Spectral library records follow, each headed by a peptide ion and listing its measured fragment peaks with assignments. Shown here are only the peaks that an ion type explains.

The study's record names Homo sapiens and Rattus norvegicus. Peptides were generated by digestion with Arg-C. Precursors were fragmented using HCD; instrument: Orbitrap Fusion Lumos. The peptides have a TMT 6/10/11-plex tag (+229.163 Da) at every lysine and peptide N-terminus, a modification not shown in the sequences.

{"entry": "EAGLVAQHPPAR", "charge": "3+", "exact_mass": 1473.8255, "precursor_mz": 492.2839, "msms": [[110.07,60,"imm. H"],[169.10,4,"internal PA"],[175.12,18,"y1"],[220.63,9,"y4++"],[230.17,17,"tag ion"],[289.17,6,"y5++"],[326.18,8,"y3-NH3"],[343.21,17,"y3"],[359.21,9,"b1"],[423.24,14,"y4-NH3"],[430.25,9,"b2"],[440.26,100,"y4"],[487.27,47,"b3"],[518.30,6,"b8++"],[572.36,21,"a4"],[577.32,20,"y5"],[600.36,66,"b4"],[699.43,45,"b5"],[705.38,9,"y6"],[770.47,28,"b6"],[776.43,10,"y7"],[898.53,27,"b7"]]}
Probability correct: 99%

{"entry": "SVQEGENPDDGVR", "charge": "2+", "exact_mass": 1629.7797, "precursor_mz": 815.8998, "msms": [[175.12,40,"y1"],[230.17,35,"tag ion"],[317.20,25,"b1"],[331.21,100,"y3"],[416.27,15,"b2"],[446.24,36,"y4"],[544.33,16,"b3"],[958.42,25,"y9"],[973.48,27,"b7"],[1300.57,36,"b10"]]}
Probability correct: 99%

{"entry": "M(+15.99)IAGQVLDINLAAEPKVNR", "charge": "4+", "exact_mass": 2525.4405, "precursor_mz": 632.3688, "msms": [[175.12,13,"y1"],[200.14,10,"internal QV-CO"],[228.14,18,"internal QV"],[229.12,13,"internal LD"],[230.17,49,"tag ion"],[377.21,19,"b1"],[421.78,25,"y5++"],[490.29,33,"b2"],[497.33,17,"b3-CH4SO"],[521.82,26,"y7++"],[554.35,15,"b4-CH4SO"],[557.34,59,"y8++"],[561.33,46,"b3"],[613.87,28,"y9++"],[618.35,26,"b4"],[670.90,70,"y10++"],[682.41,28,"b5-CH4SO"],[683.44,13,"internal EPKV"],[727.44,30,"y11++"],[746.41,100,"b5"],[784.96,44,"y12++"],[841.50,36,"y13++"],[842.54,42,"y5"],[845.48,47,"b6"],[1042.63,15,"y7"],[1113.66,20,"y8"]]}
Probability correct: 99%

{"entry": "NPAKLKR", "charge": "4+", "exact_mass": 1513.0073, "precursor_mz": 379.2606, "msms": [[112.09,6,"imm. R-NH3"],[158.09,7,"y1-NH3"],[175.12,39,"y1"],[230.17,100,"tag ion"],[316.22,15,"a1"],[344.21,82,"b1"],[390.94,10,"y6+++"],[435.29,16,"b4++"],[447.31,19,"b6+++"],[512.31,7,"b3"],[515.35,9,"y2-NH3"],[628.43,7,"y3-NH3"]]}
Probability correct: 95%